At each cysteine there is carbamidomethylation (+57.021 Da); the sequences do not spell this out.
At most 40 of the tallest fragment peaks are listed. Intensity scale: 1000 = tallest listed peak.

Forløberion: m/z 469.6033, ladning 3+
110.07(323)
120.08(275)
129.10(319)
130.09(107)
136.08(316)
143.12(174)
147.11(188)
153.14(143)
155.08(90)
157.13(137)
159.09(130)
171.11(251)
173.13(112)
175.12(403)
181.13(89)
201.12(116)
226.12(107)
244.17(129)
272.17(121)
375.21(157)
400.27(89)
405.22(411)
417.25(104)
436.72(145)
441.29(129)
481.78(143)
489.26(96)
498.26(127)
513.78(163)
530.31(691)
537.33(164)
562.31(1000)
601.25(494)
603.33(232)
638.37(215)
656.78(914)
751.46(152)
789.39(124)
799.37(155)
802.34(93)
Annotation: 147.11 = y1, 244.17 = y2, 400.27 = y3, 537.33 = y4, 638.37 = y5, 751.46 = y6, 513.78 = y9(2+), 562.31 = y10(2+), 375.21 = y10(3+), 171.11 = b2, 129.10 = y1-H2O, 130.09 = y1-NH3, 481.78 = y9-CH4SO(2+), 530.31 = y10-CH4SO(2+), 143.12 = a2, 226.12 = internal PGA, 110.07 = imm(H)
Best hit: IGLPGAM[Oxidation]LTHRPK
Probability correct: 0.99
Modified residues: oxidation on M7 | Chemical formula: C62H107N19O16S | Monoisotopic mass: 1405.7864 Da | Error: +1.2 ppm | Share of listed intensity explained: 47% | Backbone bonds with an ion: 9 of 12 | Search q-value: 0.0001 | Measured neutral mass: 1405.788 Da | Order taken from the database: I1-G2, G5-M7

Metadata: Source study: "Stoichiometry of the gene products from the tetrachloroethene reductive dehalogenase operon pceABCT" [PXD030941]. Origin (species): Dehalobacter restrictus. Proteolytic enzyme: trypsin. For these measurements the instrument was Orbitrap Exploris 480 and fragmentation was done by HCD.